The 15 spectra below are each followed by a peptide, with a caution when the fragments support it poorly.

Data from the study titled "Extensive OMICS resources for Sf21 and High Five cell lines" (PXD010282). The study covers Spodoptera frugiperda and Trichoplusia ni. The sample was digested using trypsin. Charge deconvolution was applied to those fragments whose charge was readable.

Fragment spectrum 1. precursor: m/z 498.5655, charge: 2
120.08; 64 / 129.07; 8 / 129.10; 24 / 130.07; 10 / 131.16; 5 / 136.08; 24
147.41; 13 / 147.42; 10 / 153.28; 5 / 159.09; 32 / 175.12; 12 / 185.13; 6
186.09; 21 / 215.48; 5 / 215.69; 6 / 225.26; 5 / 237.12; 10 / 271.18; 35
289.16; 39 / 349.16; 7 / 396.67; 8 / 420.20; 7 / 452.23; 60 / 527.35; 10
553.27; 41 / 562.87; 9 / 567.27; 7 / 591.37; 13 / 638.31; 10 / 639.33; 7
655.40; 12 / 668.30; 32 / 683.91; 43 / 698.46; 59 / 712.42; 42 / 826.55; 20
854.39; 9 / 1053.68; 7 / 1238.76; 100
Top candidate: no reliable match

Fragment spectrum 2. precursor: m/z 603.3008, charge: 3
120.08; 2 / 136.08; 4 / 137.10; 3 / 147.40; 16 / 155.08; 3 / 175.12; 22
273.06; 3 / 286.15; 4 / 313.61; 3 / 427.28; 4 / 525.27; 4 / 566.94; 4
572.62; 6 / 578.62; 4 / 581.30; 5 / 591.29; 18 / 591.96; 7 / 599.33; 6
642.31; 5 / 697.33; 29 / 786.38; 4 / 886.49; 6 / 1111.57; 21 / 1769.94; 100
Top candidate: none found

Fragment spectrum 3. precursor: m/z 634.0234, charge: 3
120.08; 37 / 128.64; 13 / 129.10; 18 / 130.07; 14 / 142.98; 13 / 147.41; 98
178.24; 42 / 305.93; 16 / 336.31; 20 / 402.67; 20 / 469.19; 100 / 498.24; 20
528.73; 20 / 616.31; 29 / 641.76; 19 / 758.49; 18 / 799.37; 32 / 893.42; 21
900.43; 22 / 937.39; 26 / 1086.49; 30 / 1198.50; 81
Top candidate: no peptide assigned

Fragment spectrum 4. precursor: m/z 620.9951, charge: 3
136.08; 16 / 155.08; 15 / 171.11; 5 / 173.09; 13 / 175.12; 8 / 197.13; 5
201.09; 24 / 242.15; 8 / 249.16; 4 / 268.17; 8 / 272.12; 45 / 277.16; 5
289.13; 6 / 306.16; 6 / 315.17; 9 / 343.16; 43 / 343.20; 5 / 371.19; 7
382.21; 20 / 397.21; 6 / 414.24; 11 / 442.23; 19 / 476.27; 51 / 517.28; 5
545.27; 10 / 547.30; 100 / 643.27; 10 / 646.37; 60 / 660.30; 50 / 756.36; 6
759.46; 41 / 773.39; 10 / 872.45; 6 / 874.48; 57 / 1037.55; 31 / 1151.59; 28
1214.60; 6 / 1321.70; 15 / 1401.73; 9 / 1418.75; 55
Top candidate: none found

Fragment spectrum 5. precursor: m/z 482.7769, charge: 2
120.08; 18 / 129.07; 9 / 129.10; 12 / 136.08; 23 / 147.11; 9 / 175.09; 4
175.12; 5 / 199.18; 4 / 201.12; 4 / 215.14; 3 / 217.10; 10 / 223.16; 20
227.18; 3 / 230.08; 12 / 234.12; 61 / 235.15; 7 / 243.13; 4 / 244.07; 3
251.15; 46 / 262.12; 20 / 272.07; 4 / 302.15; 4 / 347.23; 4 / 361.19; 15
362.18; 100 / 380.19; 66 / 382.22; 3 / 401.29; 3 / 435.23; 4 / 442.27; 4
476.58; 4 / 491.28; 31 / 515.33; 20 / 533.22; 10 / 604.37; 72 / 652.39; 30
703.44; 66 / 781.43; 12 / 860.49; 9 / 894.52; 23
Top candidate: NFVLGSSLK (fair)
Fragment annotation:
120.08; 18 imm. F / 129.07; 9 unknown / 129.10; 12 y1-18 / 136.08; 23 unknown / 147.11; 9 y1 / 175.09; 4 unknown
175.12; 5 unknown / 199.18; 4 unknown / 201.12; 4 unknown / 215.14; 3 unknown / 217.10; 10 unknown / 223.16; 20 unknown
227.18; 3 unknown / 230.08; 12 unknown / 234.12; 61 a2 / 235.15; 7 unknown / 243.13; 4 unknown / 244.07; 3 unknown
251.15; 46 unknown / 262.12; 20 b2 / 272.07; 4 unknown / 302.15; 4 unknown / 347.23; 4 y3 / 361.19; 15 b3
362.18; 100 unknown / 380.19; 66 unknown / 382.22; 3 unknown / 401.29; 3 unknown / 435.23; 4 unknown / 442.27; 4 unknown
476.58; 4 unknown / 491.28; 31 y5 / 515.33; 20 unknown / 533.22; 10 unknown / 604.37; 72 y6 / 652.39; 30 unknown
703.44; 66 y7 / 781.43; 12 unknown / 860.49; 9 unknown / 894.52; 23 unknown

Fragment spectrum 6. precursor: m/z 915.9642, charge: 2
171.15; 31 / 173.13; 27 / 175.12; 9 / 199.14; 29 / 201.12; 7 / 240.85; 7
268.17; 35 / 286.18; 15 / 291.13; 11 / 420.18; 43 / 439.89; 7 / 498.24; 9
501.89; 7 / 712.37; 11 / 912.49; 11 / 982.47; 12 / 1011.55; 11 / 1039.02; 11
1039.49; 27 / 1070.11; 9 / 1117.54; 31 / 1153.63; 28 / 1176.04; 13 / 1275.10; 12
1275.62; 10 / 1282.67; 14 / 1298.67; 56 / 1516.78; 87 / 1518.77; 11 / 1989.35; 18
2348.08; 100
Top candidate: no confident match

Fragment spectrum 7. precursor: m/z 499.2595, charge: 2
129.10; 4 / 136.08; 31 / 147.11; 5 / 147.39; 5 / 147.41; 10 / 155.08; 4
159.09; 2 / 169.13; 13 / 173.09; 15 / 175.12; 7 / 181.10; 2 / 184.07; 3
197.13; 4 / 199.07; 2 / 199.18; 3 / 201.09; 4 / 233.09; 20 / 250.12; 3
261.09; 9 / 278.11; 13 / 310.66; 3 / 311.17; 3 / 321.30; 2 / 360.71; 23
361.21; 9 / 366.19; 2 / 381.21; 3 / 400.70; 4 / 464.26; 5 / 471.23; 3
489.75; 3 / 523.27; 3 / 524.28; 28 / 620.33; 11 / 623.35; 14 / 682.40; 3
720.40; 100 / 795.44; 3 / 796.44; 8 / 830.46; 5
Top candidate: YNPVYSVR (good)
Fragment annotation:
129.10; 4 unknown / 136.08; 31 imm. Y / 147.11; 5 unknown / 147.39; 5 unknown / 147.41; 10 unknown / 155.08; 4 unknown
159.09; 2 unknown / 169.13; 13 int(PV-28) / 173.09; 15 unknown / 175.12; 7 y1 / 181.10; 2 unknown / 184.07; 3 unknown
197.13; 4 int(PV) / 199.07; 2 unknown / 199.18; 3 unknown / 201.09; 4 unknown / 233.09; 20 unknown / 250.12; 3 a2
261.09; 9 b2-17 / 278.11; 13 b2 / 310.66; 3 unknown / 311.17; 3 int(NPV) / 321.30; 2 unknown / 360.71; 23 y6^2
361.21; 9 unknown / 366.19; 2 unknown / 381.21; 3 unknown / 400.70; 4 unknown / 464.26; 5 unknown / 471.23; 3 unknown
489.75; 3 unknown / 523.27; 3 unknown / 524.28; 28 y4 / 620.33; 11 unknown / 623.35; 14 y5 / 682.40; 3 unknown
720.40; 100 y6 / 795.44; 3 unknown / 796.44; 8 unknown / 830.46; 5 unknown

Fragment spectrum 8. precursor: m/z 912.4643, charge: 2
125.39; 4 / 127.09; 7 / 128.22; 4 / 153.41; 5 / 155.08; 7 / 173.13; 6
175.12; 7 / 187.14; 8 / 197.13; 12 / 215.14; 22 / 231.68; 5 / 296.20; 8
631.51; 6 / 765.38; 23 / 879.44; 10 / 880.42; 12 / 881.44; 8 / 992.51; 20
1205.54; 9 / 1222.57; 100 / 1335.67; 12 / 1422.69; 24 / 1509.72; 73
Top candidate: unknown

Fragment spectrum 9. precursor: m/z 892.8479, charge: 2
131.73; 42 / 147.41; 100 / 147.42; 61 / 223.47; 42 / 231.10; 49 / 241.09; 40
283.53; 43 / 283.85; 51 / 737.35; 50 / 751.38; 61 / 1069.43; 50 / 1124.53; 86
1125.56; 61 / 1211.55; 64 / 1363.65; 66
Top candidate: no peptide assigned

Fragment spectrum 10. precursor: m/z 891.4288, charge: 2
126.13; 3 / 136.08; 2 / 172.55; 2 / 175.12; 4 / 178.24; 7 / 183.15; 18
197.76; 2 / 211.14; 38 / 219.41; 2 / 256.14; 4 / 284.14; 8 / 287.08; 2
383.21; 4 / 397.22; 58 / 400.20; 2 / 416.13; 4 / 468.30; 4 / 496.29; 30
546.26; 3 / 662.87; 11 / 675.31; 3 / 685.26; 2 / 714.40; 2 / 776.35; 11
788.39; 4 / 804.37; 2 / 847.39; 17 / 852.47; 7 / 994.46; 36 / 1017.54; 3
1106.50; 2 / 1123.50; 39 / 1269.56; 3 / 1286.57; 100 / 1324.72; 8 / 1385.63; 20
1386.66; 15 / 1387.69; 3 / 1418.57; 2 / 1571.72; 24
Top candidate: unknown

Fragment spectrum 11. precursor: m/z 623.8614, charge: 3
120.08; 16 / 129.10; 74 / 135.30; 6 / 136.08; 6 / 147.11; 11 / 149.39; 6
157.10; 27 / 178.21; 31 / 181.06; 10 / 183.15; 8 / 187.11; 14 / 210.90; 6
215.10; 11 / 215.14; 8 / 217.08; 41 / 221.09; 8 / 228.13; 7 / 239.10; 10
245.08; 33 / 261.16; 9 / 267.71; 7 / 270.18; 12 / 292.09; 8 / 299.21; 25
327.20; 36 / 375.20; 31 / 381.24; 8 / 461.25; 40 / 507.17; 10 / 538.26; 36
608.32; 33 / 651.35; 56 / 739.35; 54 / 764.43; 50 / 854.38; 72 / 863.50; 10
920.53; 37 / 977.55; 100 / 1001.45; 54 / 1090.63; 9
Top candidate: not identified

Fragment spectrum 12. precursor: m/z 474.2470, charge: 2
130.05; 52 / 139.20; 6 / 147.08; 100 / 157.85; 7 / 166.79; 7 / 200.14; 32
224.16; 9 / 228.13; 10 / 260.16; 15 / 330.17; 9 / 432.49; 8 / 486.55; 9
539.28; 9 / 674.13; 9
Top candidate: NLESLMLQ (tentative)
Fragment annotation:
130.05; 52 y1-17 / 139.20; 6 unknown / 147.08; 100 y1 / 157.85; 7 unknown / 166.79; 7 unknown / 200.14; 32 a2
224.16; 9 unknown / 228.13; 10 b2 / 260.16; 15 y2 / 330.17; 9 int(LES) / 432.49; 8 unknown / 486.55; 9 unknown
539.28; 9 b5-18 / 674.13; 9 unknown

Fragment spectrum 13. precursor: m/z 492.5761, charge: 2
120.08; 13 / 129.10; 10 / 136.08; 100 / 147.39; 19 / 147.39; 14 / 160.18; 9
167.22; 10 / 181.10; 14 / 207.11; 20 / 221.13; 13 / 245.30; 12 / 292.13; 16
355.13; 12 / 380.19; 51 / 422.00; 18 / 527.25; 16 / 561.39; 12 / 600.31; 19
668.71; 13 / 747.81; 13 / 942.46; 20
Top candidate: unknown

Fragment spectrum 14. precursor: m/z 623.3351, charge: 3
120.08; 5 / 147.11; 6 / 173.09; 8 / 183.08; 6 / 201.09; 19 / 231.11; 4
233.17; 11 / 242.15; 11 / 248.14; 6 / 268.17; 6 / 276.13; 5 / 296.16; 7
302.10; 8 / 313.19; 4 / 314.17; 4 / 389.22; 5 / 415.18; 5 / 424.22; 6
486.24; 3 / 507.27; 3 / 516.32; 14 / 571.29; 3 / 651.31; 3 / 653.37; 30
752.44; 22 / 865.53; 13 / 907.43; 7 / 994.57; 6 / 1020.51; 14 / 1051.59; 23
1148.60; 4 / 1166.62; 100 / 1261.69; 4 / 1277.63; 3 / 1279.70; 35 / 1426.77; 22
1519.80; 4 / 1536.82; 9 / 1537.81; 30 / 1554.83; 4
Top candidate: no peptide assigned

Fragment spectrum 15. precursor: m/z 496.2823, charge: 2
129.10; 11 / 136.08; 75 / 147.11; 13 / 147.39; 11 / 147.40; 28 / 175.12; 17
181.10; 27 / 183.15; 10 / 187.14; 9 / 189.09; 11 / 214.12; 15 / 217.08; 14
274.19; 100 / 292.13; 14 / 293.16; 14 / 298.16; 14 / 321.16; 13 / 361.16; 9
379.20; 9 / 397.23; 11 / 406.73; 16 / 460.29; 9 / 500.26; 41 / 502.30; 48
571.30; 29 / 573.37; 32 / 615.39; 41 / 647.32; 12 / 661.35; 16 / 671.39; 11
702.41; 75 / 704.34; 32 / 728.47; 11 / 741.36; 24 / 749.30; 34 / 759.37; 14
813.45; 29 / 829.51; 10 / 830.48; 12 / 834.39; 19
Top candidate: no peptide assigned